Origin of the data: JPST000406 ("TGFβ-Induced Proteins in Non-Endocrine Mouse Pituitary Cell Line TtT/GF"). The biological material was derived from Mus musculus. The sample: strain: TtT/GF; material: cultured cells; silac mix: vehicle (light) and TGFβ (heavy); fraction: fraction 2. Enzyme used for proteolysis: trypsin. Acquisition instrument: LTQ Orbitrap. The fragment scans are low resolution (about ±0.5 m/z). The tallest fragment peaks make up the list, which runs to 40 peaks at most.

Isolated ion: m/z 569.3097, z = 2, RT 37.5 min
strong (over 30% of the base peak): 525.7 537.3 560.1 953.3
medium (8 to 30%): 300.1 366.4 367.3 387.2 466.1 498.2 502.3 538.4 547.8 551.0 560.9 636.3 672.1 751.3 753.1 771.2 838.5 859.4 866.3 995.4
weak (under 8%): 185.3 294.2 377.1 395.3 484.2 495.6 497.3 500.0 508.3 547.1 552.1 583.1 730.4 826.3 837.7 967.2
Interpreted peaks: 367.3 is y3; 466.1 is y4; 537.3 is y5; 636.3 is y6; 751.3 is y7; 838.5 is y8; 953.3 is y9; 525.7 is y10^2; 300.1 is b3; 387.2 is b4; 502.3 is b5; 672.1 is b7; 771.2 is b8; 484.2 is b5-H2O; 583.1 is b6-H2O; 753.1 is b8-H2O; 967.2 is b10-H2O; 560.1 is precursor-H2O^2
Proposed peptides:
* SPDSDVAVTLK(+6): 99%
Theoretical neutral mass: 1136.6020 Da; Precursor error: +2.5 ppm; Explained intensity: 68%; Bonds covered: 8 of 10; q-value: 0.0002; Source protein: Eukaryotic translation initiation factor 5B (Eif5b, Q05D44); Residues: 763-773; Protein's organism: Mus musculus; Neutral mass: 1136.605 Da; Order not fixed by the main ion series: T9-K11